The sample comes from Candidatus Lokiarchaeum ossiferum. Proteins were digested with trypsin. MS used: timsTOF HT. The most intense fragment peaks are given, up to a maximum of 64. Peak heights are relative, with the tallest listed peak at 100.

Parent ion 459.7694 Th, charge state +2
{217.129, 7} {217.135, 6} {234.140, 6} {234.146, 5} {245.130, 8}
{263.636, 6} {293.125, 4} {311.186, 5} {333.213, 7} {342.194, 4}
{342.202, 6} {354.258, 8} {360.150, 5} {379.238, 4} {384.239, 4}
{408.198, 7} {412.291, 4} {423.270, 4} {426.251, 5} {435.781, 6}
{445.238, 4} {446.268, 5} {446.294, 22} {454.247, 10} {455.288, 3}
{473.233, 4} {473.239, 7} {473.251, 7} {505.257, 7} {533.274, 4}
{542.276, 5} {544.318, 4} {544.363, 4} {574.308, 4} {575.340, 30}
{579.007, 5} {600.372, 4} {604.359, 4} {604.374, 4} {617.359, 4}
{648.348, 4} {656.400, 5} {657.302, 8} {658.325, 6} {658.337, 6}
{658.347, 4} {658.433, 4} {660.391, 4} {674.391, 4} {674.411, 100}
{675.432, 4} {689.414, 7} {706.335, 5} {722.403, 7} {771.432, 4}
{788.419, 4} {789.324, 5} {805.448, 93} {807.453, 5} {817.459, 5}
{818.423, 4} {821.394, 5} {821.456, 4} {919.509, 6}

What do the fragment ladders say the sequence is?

For precursor m/z 459.7694 and charge 2+: neutral mass 917.524 Da.

y ladder as read from the C-terminus, with water plus a proton (19.018) as the base:
y2 234.146: +215.128 = perhaps K + S (order unknown)
y3 333.213: +99.067 = V
y4 446.294: +113.081 = L/I
y5 575.340: +129.046 = E
y6 674.411: +99.071 = V
y7 805.448: +131.037 = M
Intact peptide (MH+) less the final y ion: 113.08 = L/I

The b ions, taken from the N-terminus, build up from a proton (1.007):
b2 245.130: +244.123 = perhaps F + P, or L/I + M (order unknown)
b4 473.239: +228.109 = perhaps D + L/I, or E + V, or M + P (order unknown)

Sequence with mass gaps: LMVELV[gap 215.128]. L stands for leucine or isoleucine, which have the same mass.

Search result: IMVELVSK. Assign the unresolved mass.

SK weighs 215.127, for the gap of 215.128.
Total: 917.526 Da calculated, 917.524 Da from the precursor.

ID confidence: high, 99%
Matched peaks: 217.135 [a2], 234.146 [y2], 245.130 [b2], 333.213 [y3], 342.202 [int VEL], 446.294 [y4], 473.239 [b4], 575.340 [y5], 656.400 [y6-H2O], 674.411 [y6], 788.419 [y7-NH3], 805.448 [y7]